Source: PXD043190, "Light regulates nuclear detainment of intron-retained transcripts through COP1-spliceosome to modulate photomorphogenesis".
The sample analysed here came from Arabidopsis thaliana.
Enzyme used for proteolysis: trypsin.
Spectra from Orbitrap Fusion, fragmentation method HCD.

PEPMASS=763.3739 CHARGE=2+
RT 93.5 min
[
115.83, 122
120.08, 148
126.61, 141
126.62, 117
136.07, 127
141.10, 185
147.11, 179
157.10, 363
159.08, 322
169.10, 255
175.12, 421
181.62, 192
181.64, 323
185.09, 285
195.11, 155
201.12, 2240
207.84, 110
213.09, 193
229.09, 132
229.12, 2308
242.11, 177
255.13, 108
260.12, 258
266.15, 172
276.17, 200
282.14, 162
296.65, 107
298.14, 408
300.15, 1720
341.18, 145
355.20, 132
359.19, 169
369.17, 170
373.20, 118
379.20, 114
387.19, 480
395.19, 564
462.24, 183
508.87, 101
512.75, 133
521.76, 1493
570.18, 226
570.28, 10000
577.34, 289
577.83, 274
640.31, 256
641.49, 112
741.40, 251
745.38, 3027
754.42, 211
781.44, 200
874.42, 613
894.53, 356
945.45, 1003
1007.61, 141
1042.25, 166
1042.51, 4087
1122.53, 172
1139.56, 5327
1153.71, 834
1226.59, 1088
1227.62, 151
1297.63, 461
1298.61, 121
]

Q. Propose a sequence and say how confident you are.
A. DLASPPAEPWWTR (confidence 0.99)

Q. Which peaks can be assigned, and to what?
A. 141.10 internal PA-CO, 157.10 internal SP-CO, 159.08 internal AS, 169.10 internal PA, 175.12 y1, 185.09 internal SP, 195.11 internal PP, 201.12 a2, 229.12 b2, 266.15 internal PPA, 276.17 y2, 282.14 b3-H2O, 298.14 internal PAE, 300.15 b3, 359.19 a4, 369.17 b4-H2O, 387.19 b4, 395.19 internal PPAE, 462.24 y3, 512.75 y8-H2O++, 521.76 y8++, 570.28 y9++, 640.31 y11-H2O++, 745.38 y5, 874.42 y6, 945.45 y7, 1042.51 y8, 1122.53 y9-NH3, 1139.56 y9, 1226.59 y10, 1297.63 y11

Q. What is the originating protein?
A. 24-methylenesterol C-methyltransferase 2 (SMT2, Q39227), residues 280 to 292 (other genes whose proteins hold it: 1).

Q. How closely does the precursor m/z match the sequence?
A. Against the calculated m/z of 763.3753, the error is -1.9 ppm.

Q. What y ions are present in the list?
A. y1, y2, y3, y5, y6, y7, y8, y9, y10 and y11.